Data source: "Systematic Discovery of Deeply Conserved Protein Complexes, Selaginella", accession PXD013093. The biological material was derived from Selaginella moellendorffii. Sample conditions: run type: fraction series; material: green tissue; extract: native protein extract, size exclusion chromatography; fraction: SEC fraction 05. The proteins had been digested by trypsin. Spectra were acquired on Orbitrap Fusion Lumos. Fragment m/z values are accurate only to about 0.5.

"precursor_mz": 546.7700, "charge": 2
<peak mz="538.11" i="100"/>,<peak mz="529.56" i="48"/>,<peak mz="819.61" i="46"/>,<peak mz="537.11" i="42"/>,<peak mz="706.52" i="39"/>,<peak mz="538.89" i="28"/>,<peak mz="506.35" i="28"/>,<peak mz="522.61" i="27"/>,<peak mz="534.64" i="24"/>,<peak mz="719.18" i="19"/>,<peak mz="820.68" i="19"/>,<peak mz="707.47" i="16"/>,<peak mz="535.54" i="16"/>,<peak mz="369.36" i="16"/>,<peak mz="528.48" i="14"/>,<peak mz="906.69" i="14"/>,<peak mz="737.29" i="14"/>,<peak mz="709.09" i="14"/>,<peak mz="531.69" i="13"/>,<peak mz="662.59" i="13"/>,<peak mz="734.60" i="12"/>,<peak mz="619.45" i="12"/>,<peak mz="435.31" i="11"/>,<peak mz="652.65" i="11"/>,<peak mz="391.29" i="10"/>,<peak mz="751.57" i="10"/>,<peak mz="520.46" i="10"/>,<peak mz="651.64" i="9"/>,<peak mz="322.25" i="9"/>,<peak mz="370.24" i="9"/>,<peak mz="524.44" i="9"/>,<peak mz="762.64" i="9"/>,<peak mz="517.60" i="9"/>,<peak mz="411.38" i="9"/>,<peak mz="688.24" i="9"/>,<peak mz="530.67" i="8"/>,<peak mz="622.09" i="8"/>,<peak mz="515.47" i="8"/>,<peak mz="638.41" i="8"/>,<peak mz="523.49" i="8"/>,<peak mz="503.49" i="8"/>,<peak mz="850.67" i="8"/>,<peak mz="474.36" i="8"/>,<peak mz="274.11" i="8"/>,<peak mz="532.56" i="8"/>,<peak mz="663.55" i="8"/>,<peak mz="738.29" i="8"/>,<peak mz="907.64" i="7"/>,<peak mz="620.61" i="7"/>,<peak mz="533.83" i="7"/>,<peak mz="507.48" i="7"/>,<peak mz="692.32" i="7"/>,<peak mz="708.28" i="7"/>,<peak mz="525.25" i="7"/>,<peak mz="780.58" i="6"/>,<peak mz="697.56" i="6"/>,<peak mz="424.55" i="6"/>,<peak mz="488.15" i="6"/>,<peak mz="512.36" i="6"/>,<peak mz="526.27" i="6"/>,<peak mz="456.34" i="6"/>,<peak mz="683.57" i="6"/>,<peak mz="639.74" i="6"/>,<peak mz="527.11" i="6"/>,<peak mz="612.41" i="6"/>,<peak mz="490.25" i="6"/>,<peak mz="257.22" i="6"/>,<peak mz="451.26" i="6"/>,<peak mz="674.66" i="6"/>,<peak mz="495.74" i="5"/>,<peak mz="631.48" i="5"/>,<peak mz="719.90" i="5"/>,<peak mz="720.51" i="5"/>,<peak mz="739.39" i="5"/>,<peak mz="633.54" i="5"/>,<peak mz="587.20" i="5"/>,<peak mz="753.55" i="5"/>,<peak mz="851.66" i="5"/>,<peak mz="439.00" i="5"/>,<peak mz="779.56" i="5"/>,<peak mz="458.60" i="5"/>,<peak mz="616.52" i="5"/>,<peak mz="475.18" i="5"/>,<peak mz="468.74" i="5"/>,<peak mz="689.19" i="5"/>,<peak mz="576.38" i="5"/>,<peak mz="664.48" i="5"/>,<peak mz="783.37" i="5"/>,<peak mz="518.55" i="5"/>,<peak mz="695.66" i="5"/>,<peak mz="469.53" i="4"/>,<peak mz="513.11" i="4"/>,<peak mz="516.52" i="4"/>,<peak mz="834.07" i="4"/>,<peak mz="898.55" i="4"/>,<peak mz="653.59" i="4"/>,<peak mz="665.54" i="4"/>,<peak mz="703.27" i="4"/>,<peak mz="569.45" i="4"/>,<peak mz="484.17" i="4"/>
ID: WSLSIDTDR
Probability correct: 99%
Mods: none
Formula: C47H73N13O17
Precursor mass error: +0.6 ppm
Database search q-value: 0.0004
Measured neutral mass: 1091.525 Da
Ion assignments: 391.29: y3 +TDR, 506.35: y4 +D, 619.45: y5 +I, 706.52: y6 +S, 819.61: y7 +L, 906.69: y8 +S, 474.36: b4, 369.36: b3-H2O, 456.34: b4-H2O, 569.45: b5-H2O, 538.11: prec-H2O 2+, 507.48: y4 isotope, 707.47: y6 isotope, 820.68: y7 isotope, 907.64: y8 isotope